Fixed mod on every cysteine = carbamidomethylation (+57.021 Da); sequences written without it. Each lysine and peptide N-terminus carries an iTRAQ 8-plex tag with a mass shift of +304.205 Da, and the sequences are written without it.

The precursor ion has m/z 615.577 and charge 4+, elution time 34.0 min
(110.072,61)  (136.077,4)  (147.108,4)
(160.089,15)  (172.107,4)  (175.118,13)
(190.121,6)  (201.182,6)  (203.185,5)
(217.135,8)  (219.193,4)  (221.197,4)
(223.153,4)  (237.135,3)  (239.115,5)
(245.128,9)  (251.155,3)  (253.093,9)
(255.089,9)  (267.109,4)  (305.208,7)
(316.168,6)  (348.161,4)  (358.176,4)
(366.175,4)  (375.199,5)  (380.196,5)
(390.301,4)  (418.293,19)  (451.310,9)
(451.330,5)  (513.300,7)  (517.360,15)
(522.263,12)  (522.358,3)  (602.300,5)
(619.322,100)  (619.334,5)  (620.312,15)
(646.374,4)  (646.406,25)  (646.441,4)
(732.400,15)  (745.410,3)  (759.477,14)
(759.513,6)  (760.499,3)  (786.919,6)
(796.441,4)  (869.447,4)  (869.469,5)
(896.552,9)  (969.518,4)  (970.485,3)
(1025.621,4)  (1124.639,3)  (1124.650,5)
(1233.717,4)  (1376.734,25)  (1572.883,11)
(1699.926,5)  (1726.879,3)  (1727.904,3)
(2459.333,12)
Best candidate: LVELHEVHDLTHLPFAER
Posterior probability: 0.99
Modifications: only the fixed ones; Calculated monoisotopic mass: 2458.3275 Da; Cleavages seen: 15 of 17; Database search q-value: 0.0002
Fragment annotation: y1 175.118; y3 375.199; y4 522.263; y5 619.322; y6 732.400; y7 869.469; b1 418.293; b2 517.360; b3 646.406; b4 759.477; b5 896.552; b6++ 513.300; b7 1124.650; b9 1376.734; b10++ 745.410; b12 1727.904; b14++ 969.518; y3-NH3 358.176; y5-NH3 602.300; b11-H2O 1572.883; b11-H2O++ 786.919; a1 390.301; a12 1699.926; prec 2459.333; int VH 237.135; int PF 245.128; int HD 253.093; int HE 267.109; int HEV 366.175; imm(H) 110.072; intact tag 305.208

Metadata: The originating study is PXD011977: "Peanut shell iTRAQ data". The biological material was derived from Arachis hypogaea. Conditions of this sample: run type: fraction series; material: shell; extract: high-pH reversed-phase peptide fraction; itraq channels: mixed treatment conditions. Protease used: trypsin. MS instrument: TripleTOF 5600.